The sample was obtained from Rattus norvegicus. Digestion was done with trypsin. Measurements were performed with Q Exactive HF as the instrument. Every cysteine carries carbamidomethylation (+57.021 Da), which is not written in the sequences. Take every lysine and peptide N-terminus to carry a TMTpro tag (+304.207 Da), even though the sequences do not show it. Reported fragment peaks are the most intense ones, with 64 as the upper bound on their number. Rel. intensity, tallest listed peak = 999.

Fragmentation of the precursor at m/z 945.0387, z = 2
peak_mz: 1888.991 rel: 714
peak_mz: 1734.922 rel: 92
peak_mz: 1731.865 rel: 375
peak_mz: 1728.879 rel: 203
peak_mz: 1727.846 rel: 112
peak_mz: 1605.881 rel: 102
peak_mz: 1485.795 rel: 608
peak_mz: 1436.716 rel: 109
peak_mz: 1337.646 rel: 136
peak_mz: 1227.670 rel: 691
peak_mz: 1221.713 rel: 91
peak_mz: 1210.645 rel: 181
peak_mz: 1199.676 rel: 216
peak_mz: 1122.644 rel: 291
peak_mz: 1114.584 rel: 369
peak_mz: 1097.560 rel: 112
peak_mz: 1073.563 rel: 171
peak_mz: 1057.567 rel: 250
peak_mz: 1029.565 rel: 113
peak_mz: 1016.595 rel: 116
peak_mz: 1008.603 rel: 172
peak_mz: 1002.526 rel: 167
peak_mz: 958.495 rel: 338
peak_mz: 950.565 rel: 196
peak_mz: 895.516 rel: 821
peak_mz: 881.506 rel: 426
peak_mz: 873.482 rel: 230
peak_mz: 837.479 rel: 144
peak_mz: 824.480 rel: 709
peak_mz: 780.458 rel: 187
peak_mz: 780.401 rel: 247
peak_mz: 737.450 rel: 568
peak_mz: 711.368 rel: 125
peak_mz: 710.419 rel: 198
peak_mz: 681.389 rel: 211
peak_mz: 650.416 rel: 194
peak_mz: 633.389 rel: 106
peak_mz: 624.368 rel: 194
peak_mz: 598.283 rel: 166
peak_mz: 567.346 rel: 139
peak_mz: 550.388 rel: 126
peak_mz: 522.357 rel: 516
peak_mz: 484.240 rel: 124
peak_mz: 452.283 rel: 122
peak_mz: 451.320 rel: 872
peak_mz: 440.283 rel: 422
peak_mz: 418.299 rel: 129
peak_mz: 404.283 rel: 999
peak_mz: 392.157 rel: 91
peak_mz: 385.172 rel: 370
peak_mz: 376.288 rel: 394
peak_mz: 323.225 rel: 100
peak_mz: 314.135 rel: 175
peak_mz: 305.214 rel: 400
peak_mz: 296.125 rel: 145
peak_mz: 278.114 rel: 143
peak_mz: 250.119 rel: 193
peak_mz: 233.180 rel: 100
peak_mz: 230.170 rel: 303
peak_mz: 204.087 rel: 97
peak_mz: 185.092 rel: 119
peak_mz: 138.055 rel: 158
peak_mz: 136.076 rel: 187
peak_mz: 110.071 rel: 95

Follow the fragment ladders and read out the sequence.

Precursor record: m/z 945.0387 | charge 2+ | neutral mass 1888.063 Da.

y ions: C-terminus first, starting mass water plus a proton (19.018):
y1 451.320: +432.302 = K(+304.21)
y2 550.388: +99.068 = V
y3 710.419: +160.031 = C(+57.02)
y4 873.482: +163.063 = Y
y5 1002.526: +129.044 = E
y6 1073.563: +71.037 = A
y(n) 1485.795: +412.232 = a gap, left open
From the last y ion to the whole peptide (MH+): 403.28 = V with the terminal +304.21

Starting from a proton (1.007), the b series reads from the N-terminus:
b1 404.283: +403.276 = V with the terminal +304.21
b(n) 1016.595: +612.312 = a gap, left open

So far the sequence reads V[412.232 Da]AEYCVK, with masses in place of the unread parts.

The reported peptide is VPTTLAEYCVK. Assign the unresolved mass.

Gap 412.232 -> PTTL (412.232)
Total: 1888.063 Da calculated, 1888.063 Da from the precursor.

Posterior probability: 0.99
Peak assignments: b1 at 404.28 | y1 at 451.32 | y10 at 1485.80 | intact tag at 305.21 | a1 at 376.29 | y4 at 873.48 | y3 at 710.42 | imm. Y at 136.08 | y6 at 1073.56 | y5 at 1002.53 | y2 at 550.39 | b7 at 1016.60